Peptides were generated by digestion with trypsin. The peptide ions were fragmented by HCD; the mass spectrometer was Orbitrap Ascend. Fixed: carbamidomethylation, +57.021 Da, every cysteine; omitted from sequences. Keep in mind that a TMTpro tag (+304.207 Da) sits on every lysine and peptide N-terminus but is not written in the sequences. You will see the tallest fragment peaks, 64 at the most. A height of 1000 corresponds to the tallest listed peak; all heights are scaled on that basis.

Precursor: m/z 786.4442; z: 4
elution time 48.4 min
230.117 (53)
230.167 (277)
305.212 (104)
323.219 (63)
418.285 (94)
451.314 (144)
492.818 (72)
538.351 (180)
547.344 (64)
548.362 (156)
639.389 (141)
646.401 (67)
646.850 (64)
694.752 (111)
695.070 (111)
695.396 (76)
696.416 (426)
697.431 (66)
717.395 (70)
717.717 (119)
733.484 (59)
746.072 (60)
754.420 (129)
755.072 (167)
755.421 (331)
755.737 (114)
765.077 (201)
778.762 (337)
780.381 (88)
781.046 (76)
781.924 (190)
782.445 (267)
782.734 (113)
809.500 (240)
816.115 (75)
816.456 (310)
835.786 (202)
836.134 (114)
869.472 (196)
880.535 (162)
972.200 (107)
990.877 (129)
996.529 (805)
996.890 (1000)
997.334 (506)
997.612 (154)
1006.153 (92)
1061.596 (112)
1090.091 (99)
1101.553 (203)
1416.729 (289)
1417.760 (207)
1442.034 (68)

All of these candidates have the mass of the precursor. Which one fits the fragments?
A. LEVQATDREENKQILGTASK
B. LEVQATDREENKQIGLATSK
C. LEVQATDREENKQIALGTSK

Answer: C
Number of matched b and y ions: 8 for A, 9 for B and 13 for C.

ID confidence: almost certain
Fragment ions:
451.31 y1
538.35 y2
639.39 y3
696.42 y4
809.50 y5
880.54 y6
694.75 y13+++
547.34 b2
646.40 b3
1061.60 b7
717.40 b13+++
755.07 b14+++
778.76 b15+++
816.46 b16+++
1090.09 y14-H2O++
305.21 intact tag